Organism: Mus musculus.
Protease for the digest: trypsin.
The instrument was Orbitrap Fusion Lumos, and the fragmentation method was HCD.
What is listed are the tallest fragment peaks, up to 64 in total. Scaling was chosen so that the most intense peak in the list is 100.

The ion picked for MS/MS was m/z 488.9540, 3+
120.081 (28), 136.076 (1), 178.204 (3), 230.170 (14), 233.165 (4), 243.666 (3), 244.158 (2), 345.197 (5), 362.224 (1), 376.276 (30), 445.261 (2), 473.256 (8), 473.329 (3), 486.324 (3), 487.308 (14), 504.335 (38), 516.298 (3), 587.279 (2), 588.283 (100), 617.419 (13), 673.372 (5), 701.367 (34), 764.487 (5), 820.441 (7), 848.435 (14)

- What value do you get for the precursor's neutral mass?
  Neutral mass = 3 × (m/z − 1.00728) = 1463.840 Da.

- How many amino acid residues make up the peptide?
  8 residues in total.

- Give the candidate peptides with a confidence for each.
  (tmt)-DQDIFIQK(tmt)
Conf.: 0.99

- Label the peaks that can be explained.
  {"376.276": "y1", "504.335": "y2", "617.419": "y3", "764.487": "y4", "345.197": "b1", "473.256": "b2", "588.283": "b3", "701.367": "b4", "848.435": "b5", "486.324": "y2-H2O", "487.308": "y2-NH3", "244.158": "y2-NH3(2+)", "445.261": "a2", "673.372": "a4", "820.441": "a5", "120.081": "Imm-F", "230.170": "whole tag"}

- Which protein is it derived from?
  Biliverdin reductase A (Blvra, Q9CY64), residues 253 to 260.